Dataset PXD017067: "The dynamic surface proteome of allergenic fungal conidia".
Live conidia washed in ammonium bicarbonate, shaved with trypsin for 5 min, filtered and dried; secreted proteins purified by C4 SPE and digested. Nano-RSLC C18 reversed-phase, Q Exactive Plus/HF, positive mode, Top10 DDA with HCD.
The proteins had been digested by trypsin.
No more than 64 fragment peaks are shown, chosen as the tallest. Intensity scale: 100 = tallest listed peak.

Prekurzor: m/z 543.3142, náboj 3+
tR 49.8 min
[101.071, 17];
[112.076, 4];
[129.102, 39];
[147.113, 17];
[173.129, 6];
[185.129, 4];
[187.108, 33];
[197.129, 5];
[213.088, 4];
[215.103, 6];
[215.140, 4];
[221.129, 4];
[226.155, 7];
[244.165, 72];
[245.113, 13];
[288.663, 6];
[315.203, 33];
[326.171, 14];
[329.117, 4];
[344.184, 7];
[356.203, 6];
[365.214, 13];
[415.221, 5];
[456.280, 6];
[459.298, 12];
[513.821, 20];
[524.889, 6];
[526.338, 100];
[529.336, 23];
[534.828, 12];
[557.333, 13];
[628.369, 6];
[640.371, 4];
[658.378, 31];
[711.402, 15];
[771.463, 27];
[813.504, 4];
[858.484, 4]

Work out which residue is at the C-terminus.
Lysine, K.

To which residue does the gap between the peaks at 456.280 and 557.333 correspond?
The spacing comes out at 101.053. That corresponds to threonine (T), residue mass 101.048.

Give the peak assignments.
y1 +K 147.113, y2 +P 244.165, y3 +A 315.203, y5 +TI 529.336, y6 +E 658.378, y7 +I 771.463, b2 +DV 215.103, b4 +KI 456.280, b5 +T 557.333, b6 +A 628.369, b7²⁺ +T 365.214, y1-H2O 129.102, y2-H2O 226.155, y6-H2O 640.371, b3-NH3 326.171, b7-H2O 711.402, b7-H2O²⁺ 356.203, a2 187.108, int(IA) 185.129, int(IT-H2O) 197.129, int(IT) 215.140, int(IET) 344.184, int(ETIA) 415.221, Q immonium 101.071

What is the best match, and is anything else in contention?
1. DVKITATQIETIAPK (confidence 99%)

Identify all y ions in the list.
y1, y2, y3, y5, y6 and y7.

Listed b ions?
b2, b4, b5, b6 and b7.